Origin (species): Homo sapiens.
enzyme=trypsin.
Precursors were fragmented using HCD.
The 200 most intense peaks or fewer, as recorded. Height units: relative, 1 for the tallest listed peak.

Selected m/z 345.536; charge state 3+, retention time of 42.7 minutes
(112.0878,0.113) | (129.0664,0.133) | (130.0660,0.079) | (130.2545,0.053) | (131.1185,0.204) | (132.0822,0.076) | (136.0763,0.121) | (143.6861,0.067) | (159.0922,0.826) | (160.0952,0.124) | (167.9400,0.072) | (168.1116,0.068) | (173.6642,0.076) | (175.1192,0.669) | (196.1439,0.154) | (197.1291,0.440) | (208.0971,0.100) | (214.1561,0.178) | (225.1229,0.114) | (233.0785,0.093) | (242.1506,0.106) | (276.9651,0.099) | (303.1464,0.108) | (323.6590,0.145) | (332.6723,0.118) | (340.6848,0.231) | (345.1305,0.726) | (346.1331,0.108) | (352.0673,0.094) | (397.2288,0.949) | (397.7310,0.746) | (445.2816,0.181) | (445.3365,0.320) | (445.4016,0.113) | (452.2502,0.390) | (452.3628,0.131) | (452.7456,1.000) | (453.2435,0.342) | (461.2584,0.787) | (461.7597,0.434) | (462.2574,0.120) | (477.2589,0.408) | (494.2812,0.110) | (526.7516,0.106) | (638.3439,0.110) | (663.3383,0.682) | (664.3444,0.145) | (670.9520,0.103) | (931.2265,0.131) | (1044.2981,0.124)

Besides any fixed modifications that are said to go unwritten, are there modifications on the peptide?
Nope.

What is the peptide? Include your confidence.
LQIWYRR
P(correct): 99%
Runners-up: none found

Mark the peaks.
immonium R-17 at 112.0878 | immonium Y at 136.0763 | immonium W at 159.0922 | immonium W+i at 160.0952 | y(1) at 175.1192 | a(2) at 214.1561 | b(2)-17 at 225.1229 | b(2) at 242.1506 | y(4)^2 at 340.6848 | y(5)^2 at 397.2288 | y(5)^2+i at 397.7310 | y(6)-17^2 at 452.7456 | y(6)-17^2+i at 453.2435 | y(6)^2 at 461.2584 | y(6)^2+i at 461.7597 | y(6)^2+2i at 462.2574 | y(3)-17 at 477.2589 | y(3) at 494.2812 | y(4)-17 at 663.3383 | y(4)-17+i at 664.3444

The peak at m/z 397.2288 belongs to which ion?
The m/z 397.2288 peak is y(5)^2, meaning the last 5 residues (IWYRR), charge 2+.

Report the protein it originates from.
NADH dehydrogenase [ubiquinone] iron-sulfur protein 7, mitochondrial (NDUFS7, O75251), residues 207 to 213.

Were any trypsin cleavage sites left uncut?
The peptide has 1, after R6.